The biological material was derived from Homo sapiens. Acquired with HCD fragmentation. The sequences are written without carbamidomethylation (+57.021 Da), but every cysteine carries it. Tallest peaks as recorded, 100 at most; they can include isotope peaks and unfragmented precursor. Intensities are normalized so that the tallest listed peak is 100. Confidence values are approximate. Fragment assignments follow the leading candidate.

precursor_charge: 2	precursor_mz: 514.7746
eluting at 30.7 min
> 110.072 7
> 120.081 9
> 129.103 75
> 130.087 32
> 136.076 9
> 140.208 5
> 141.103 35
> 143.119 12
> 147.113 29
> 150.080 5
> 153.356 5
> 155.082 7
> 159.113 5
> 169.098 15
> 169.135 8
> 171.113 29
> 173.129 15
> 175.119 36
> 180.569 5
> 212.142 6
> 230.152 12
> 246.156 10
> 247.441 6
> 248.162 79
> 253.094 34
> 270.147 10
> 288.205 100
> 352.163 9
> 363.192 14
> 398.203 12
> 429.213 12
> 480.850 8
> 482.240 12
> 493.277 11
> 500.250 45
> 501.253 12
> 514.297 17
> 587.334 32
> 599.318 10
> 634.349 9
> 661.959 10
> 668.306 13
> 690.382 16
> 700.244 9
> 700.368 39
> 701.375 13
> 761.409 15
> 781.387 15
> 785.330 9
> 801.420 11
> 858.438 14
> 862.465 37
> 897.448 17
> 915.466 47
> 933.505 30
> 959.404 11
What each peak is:
H immonium	110.072
y_1-H2O	129.103
y_1-NH3	130.087
a_2	143.119
y_1	147.113
b_2	171.113
y_2-H2O	230.152
y_2	248.162
internal-VHN(deam)	352.163
y_3	363.192
y_4-H2O	482.240
y_4	500.250
y_4 isotope	501.253
y_5	599.318
y_6	700.368
y_6 isotope	701.375
b_8	781.387
y_7	801.420
y_8	858.438
y_9-H2O	897.448
y_9	915.466
Assignment: LGGTTVHN(deam)TK
Probability correct: 99%
Modified residues: deamidation on N8
Error: +4.7 ppm
Matched intensity: 48%
Protein's organism: Homo sapiens
Order not shown by the fragments: none